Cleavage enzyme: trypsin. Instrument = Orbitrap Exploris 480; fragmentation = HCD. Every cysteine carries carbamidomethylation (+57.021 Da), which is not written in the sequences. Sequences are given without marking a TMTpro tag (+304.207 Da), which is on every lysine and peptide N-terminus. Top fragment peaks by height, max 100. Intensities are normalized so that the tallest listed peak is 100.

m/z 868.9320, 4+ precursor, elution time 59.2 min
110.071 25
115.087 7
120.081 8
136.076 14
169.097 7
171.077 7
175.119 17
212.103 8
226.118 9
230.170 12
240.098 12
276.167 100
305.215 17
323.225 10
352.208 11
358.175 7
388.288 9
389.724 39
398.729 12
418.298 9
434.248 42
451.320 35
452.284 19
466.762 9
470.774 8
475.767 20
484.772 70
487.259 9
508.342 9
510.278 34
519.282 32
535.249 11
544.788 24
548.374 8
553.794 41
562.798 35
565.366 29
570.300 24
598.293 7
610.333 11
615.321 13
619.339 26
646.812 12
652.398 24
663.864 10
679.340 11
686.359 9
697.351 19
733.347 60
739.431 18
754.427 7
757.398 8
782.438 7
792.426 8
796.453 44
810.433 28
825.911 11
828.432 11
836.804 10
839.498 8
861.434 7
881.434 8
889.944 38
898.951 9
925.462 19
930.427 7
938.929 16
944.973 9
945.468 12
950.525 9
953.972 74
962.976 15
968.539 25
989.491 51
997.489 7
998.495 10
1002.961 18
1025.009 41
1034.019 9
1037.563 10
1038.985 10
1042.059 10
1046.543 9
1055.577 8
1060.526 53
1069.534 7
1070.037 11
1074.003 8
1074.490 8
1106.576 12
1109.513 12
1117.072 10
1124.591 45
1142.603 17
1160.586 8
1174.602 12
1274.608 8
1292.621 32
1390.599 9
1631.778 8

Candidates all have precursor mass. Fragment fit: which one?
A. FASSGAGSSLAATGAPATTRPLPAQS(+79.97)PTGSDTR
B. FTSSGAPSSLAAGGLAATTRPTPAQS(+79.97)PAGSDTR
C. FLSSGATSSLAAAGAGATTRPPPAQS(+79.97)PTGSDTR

C: FLSSGATSSLAAAGAGATTRPPPAQS(+79.97)PTGSDTR. Match counts for b and y ions: 5 for A, 5 for B and 18 for C.

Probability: 0.99
Peaks accounted for: immonium F (120.081), internal-PA (169.097), y1+ (175.119), y2+ (276.167), tag ion (305.215), y7-H2O++ (358.175), b1+ (452.284), y5+ (535.249), b2+ (565.366), y12-H3PO4++ (598.293), y13-H3PO4++ (646.812), b3+ (652.398), y7+ (733.347), b4+ (739.431), b5+ (796.453), y16-H3PO4++ (825.911), y17-H3PO4++ (861.434), y18-H3PO4++ (889.944), y19-H3PO4++ (925.462), y9-H3PO4+ (930.427), y18++ (938.929), b7-H2O+ (950.525), y20-H3PO4++ (953.972), b7+ (968.539), y21-H3PO4++ (989.491), y20++ (1002.961), y22-H3PO4++ (1025.009), b8-H2O+ (1037.563), b20++ (1042.059), b8+ (1055.577), y23-H3PO4++ (1060.526), y22++ (1074.003), y23++ (1109.513), y24-H3PO4++ (1117.072), b9-H2O+ (1124.591), b9+ (1142.603), y25-H3PO4++ (1160.586), y13-H3PO4+ (1292.621), y13+ (1390.599)